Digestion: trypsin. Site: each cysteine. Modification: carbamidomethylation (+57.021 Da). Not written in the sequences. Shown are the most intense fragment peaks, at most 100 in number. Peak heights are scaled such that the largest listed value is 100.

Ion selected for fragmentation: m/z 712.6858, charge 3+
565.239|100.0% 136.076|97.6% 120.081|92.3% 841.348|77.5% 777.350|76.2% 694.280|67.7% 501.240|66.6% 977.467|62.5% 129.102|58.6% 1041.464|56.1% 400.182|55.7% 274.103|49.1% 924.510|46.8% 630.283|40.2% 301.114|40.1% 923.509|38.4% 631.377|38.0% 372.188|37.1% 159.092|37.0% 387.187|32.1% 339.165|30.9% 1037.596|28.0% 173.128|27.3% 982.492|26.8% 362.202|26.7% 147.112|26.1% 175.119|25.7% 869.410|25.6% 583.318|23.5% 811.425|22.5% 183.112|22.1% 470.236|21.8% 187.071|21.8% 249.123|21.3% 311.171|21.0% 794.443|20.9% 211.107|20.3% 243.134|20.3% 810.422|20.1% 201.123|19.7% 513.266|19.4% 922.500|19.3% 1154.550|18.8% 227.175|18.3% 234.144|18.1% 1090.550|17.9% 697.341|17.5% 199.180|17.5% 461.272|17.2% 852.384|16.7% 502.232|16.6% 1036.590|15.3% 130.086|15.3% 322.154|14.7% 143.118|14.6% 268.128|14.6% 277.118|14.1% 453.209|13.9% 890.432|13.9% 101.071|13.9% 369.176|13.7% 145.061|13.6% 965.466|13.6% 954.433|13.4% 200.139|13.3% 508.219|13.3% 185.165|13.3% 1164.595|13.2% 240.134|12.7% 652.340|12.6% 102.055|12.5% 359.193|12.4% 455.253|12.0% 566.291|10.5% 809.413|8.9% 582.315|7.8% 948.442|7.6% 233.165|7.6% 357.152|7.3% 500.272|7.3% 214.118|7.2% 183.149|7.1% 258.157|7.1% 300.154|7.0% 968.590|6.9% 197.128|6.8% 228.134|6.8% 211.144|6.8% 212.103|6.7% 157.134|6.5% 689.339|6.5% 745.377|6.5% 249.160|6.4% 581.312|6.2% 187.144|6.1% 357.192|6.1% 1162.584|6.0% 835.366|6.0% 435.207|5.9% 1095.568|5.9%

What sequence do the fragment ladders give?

The uncharged mass of the precursor at m/z 712.6858 (3+) is 2135.036 Da.

y series from the C-terminal end, starting value H2O + H+ (19.018):
y1 175.119: +156.101 = R
y2 322.154: +147.035 = M(+15.99)
y? 508.219: +186.065 = maybe W, or A + D, or E + G; order not shown
y? 565.239: +57.020 = G
y? 694.280: +129.041 = E
y? 841.348: +147.068 = F
y? 954.433: +113.085 = L/I
y? 1041.464: +87.031 = S
y? 1154.550: +113.086 = L/I
Interval from the last y ion to the full peptide (MH+): 981.49 = a gap, not read here

Take a proton (1.007) as the start and read the b series from the N-terminus:
b? 187.071: +186.064 = maybe W, or A + D, or E + G; order not shown
b? 301.114: +114.043 = N
b? 400.182: +99.068 = V
b? 513.266: +113.084 = L/I
b? 869.410: +356.144 = a gap, not read here
b? 982.492: +113.082 = L/I
b? 1095.568: +113.076 = L/I

So far the sequence reads [186.064]NVL[356.144]LLSLFEG[186.065]M(+15.99)R, with masses in place of the unread parts. Mass does not tell L from I, so L stands for either.

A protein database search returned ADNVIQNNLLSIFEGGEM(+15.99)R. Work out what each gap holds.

186.064: AD, 186.064 by calculation
356.144: QNN, 356.144 by calculation
186.065: GE, 186.064 by calculation
Whole peptide: calculated 2135.032 Da, measured 2135.036.

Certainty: very strong
What each peak is: 565.239: y5, 120.081: F immonium, 841.348: y7, 777.350: y7-CH4SO, 694.280: y6, 501.240: y5-CH4SO, 977.467: y9-CH4SO, 1041.464: y9, 400.182: b4, 630.283: y6-CH4SO, 301.114: b3, 372.188: a4, 982.492: b9, 175.119: y1, 869.410: b8, 470.236: int. IQNN, 187.071: b2, 513.266: b5, 1154.550: y10, 1090.550: y10-CH4SO, 461.272: int. LSIF, 852.384: b8-NH3, 322.154: y2, 890.432: y8-CH4SO, 101.071: Q immonium, 965.466: b9-NH3, 954.433: y8, 508.219: y4, 1164.595: b11-H2O, 102.055: E immonium, 357.152: int. QNN, 258.157: y2-CH4SO, 1095.568: b10
Probable co-eluting peptide: SGELILLDFGMVK (2+), giving 145.061: b2, 147.112: y1, 274.103: b3, 387.187: b4, 500.272: b5, 581.312: y5, 922.500: y8